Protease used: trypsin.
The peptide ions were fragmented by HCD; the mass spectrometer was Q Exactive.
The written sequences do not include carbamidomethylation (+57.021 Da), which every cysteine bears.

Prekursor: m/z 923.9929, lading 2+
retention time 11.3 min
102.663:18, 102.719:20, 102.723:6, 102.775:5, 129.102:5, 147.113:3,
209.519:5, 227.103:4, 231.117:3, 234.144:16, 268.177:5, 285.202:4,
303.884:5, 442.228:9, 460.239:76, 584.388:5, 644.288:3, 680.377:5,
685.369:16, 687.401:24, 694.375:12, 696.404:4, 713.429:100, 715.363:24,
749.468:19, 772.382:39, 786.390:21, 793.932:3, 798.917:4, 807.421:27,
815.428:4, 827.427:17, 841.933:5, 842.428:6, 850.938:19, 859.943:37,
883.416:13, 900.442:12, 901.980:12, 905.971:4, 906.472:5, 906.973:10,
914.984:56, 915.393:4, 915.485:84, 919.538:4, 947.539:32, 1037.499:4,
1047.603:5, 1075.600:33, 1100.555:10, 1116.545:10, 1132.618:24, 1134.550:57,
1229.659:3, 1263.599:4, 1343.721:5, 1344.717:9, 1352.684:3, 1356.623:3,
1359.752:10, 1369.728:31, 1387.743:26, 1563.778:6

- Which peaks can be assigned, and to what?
  713.429 → b6
915.485 → parent-17^2
460.239 → y4
1134.550 → y11
914.984 → parent-18^2
772.382 → y8
859.943 → y16^2
1075.600 → b9
947.539 → b8
1369.728 → b13-18
807.421 → b15^2
1387.743 → b13
1132.618 → b10
715.363 → y7
850.938 → b16^2
685.369 → b13-18^2
234.144 → y2
883.416 → y9-17
900.442 → y9
694.375 → b13^2
1359.752 → a13
1116.545 → y11-18
442.228 → y4-18
842.428 → b16-17^2
1047.603 → a9
584.388 → b5
841.933 → b16-18^2
268.177 → b2-17
129.102 → y1-18
285.202 → b2
696.404 → b6-17
1037.499 → y10
1263.599 → y12
227.103 → EP internal
147.113 → y1

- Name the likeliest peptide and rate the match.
  1. KRVSLEPHQGPGTPESK | 0.99